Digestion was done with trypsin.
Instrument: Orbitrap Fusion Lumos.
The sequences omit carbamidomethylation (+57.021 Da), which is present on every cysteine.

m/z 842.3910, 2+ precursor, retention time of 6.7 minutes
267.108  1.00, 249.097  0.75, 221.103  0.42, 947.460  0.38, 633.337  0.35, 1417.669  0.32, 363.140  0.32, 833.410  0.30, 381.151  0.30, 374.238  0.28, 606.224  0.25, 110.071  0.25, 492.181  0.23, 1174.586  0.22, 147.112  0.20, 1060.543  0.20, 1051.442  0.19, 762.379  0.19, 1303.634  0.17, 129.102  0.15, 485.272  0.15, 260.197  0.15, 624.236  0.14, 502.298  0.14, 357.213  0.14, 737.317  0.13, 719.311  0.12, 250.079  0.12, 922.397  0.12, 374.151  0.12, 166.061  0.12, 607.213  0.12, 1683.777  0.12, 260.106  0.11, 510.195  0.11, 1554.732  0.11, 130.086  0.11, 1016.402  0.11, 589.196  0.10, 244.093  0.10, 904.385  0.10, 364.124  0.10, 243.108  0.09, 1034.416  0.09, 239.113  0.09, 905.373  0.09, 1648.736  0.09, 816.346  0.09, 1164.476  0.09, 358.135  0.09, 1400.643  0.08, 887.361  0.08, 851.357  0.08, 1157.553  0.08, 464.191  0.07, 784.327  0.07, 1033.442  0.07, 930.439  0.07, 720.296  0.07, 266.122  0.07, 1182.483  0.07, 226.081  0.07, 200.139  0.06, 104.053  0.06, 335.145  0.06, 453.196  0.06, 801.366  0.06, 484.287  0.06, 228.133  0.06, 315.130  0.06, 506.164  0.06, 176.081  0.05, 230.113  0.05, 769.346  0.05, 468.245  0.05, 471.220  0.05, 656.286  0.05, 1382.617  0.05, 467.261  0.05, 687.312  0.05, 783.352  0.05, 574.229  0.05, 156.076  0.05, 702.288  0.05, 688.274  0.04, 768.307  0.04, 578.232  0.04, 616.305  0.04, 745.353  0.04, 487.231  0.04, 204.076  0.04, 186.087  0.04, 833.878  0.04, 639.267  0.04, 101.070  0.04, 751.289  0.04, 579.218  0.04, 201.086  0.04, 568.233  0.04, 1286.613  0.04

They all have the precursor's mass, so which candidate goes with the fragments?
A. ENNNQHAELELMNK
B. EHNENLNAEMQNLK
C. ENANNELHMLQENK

Choose B, EHNENLNAEMQNLK.

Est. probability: 99%
Matched peaks:
* 267.108 = b2
* 249.097 = b2-H2O
* 947.460 = y8
* 633.337 = y5
* 1417.669 = y12
* 363.140 = b3-H2O
* 833.410 = y7
* 381.151 = b3
* 374.238 = y3
* 606.224 = b5-H2O
* 110.071 = immonium H
* 492.181 = b4-H2O
* 1174.586 = y10
* 147.112 = y1
* 1060.543 = y9
* 1051.442 = b9
* 762.379 = y6
* 1303.634 = y11
* 129.102 = y1-H2O
* 485.272 = y4-NH3
* 260.197 = y2
* 624.236 = b5
* 502.298 = y4
* 357.213 = y3-NH3
* 737.317 = b6
* 719.311 = b6-H2O
* 922.397 = b8
* 374.151 = int(MQN)
* 607.213 = b5-NH3
* 1683.777 = precursor
* 260.106 = int(MQ)
* 510.195 = b4
* 1554.732 = y13
* 130.086 = y1-NH3
* 244.093 = int(NE)
* 904.385 = b8-H2O
* 364.124 = b3-NH3
* 243.108 = int(QN)
* 1034.416 = b9-NH3
* 239.113 = a2
* 905.373 = b8-NH3
* 1164.476 = b10-H2O
* 358.135 = int(NEN)
* 1400.643 = y12-NH3
* 851.357 = b7
* 1157.553 = y10-NH3
* 930.439 = y8-NH3
* 720.296 = b6-NH3
* 1182.483 = b10
* 226.081 = int(NE-H2O)
* 200.139 = int(NL-CO)
* 104.053 = immonium M
* 484.287 = y4-H2O
* 228.133 = int(NL)
* 315.130 = int(NAE)
* 471.220 = int(NENL)
* 616.305 = y5-NH3
* 745.353 = y6-NH3
* 487.231 = int(MQNL)
* 186.087 = int(NA)
* 833.878 = precursor-NH3(2+)
* 101.070 = immonium Q
* 201.086 = int(AE)
* 1286.613 = y11-NH3